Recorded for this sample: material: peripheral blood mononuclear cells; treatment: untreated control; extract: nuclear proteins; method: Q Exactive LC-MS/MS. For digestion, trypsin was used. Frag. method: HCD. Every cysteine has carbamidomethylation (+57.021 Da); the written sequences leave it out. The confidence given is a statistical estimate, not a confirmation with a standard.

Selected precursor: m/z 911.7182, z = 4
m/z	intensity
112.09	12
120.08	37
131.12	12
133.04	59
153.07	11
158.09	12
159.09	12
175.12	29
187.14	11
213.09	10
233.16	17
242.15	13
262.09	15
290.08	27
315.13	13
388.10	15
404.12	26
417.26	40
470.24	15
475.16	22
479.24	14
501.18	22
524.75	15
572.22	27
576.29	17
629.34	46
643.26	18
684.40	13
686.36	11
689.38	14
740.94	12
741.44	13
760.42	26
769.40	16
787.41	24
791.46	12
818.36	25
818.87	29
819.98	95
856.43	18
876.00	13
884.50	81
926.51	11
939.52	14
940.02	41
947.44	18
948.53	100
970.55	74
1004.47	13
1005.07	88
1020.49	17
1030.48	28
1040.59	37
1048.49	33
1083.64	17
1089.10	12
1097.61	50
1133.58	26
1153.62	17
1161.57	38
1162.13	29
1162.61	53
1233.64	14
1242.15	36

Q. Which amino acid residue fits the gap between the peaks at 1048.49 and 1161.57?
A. Spacing 113.08 -> leucine or isoleucine (L/I), residue mass 113.08.

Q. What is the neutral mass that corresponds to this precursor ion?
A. By the relation M = (m/z − 1.00728) × 4, M is 3642.844 Da.

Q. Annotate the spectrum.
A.
112.09: imm. R-NH3
120.08: imm. F
133.04: imm. C(cam)
158.09: y_1-NH3
159.09: imm. W
175.12: y_1
213.09: internal PD
233.16: a_2
242.15: internal LQ
262.09: internal TC
290.08: internal CE
315.13: internal ENA
404.12: internal CEN
417.26: b_3
475.16: internal CENA
524.75: b_9++
576.29: y_4
629.34: b_5
684.40: y_11++
686.36: b_6
689.38: y_5
740.94: y_12++
741.44: y_12++ iso1
760.42: y_6
769.40: b_7-H2O
787.41: b_7
791.46: y_13++
818.36: b_14++
818.87: b_14++ iso1
819.98: y_14++
884.50: y_15++
939.52: y_16-H2O++
940.02: y_16-NH3++
947.44: b_8
948.53: y_16++
970.55: y_8
1005.07: y_17++
1020.49: a_9
1030.48: b_9-H2O
1040.59: y_18++
1048.49: b_9
1083.64: y_9
1089.10: y_19-NH3++
1097.61: y_19++
1133.58: a_10
1153.62: y_20-NH3++
1161.57: b_10
1162.13: y_20++
1233.64: y_21-NH3++
1242.15: y_21++

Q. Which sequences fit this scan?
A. FLRPDGTCTLCENALQEGTLQRLPLALTNWR
Confidence: 0.99

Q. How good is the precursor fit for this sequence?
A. The calculated m/z comes out at 911.7173, for an error of +1.0 ppm.